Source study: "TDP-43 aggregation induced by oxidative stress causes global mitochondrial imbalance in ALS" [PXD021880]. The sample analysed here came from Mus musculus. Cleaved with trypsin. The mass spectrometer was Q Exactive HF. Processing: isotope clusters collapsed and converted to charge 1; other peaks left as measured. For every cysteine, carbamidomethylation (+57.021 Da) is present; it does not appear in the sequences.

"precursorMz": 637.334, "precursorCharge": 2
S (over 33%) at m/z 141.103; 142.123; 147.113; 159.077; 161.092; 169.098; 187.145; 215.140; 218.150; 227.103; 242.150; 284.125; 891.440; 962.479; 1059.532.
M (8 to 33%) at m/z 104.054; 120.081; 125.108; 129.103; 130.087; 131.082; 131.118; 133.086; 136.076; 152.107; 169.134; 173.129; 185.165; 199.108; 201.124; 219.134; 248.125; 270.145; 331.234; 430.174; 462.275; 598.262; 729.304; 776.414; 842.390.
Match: LTPADWQMIAK
Certainty: high, 99%
Modified residues: none; Elemental formula: C58H92N14O16S; Matched intensity: 66%; Bonds covered: 8 of 10; Peptide ends: one end was not made by the enzyme; Order not fixed by the main ion series: L1-T2, W6-Q7
Assignments: 104.054 imm. M | 129.103 y1-18 | 130.087 y1-17 | 141.103 int(PA-28) | 147.113 y1 | 169.098 int(PA) | 187.145 a2 | 199.108 int(TP) | 201.124 y2-17 | 215.140 b2 | 218.150 y2 | 270.145 int(TPA) | 284.125 int(PAD) | 331.234 y3 | 430.174 int(DWQ) | 462.275 y4 | 598.262 int(PADWQ) | 729.304 int(PADWQM) | 776.414 y6 | 891.440 y7 | 962.479 y8 | 1059.532 y9